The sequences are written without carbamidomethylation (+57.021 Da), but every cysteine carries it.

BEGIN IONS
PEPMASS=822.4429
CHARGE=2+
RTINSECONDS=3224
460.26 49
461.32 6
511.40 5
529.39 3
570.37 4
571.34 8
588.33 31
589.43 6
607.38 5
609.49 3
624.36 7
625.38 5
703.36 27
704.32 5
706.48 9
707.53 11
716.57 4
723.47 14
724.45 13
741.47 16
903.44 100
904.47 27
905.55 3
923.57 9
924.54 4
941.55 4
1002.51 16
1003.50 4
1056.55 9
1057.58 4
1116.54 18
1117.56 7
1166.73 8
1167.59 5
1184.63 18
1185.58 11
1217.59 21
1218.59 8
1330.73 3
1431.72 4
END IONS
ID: LVTITNVSLDQPGMR
Estimated confidence: very strong, 99%
Also possible: none
Modifications: none; Chemical formula: C70H122N20O23S; Intensity explained: 90%; Backbone bonds with an ion: 9 of 14; Observed mass: 1642.871 Da; Residues the ladder does not order: L1-V2, S8-L9, P12-R15
Matched peaks: y4 460.26 | y4 isotope 461.32 | y5-H2O 570.37 | y5-NH3 571.34 | y5 588.33 | y5 isotope 589.43 | y11^2+ 609.49 | b6-H2O 624.36 | y6 703.36 | y6 isotope 704.32 | y13-H2O^2+ 707.53 | y13^2+ 716.57 | b7-H2O 723.47 | b7 741.47 | y8 903.44 | y8 isotope 904.47 | b9-H2O 923.57 | b9 941.55 | y9 1002.51 | y9 isotope 1003.50 | b10 1056.55 | b10 isotope 1057.58 | y10 1116.54 | y10 isotope 1117.56 | b11-H2O 1166.73 | b11 1184.63 | b11 isotope 1185.58 | y11 1217.59 | y11 isotope 1218.59 | y12 1330.73 | y13 1431.72

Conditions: Derived from Trypanosoma cruzi Dm28c. Sample conditions: strain: Dm28c; genotype: wild type. Cleaved with trypsin. These spectra were measured on LTQ Orbitrap XL ETD. Expect fragment mass errors of up to 0.5 m/z.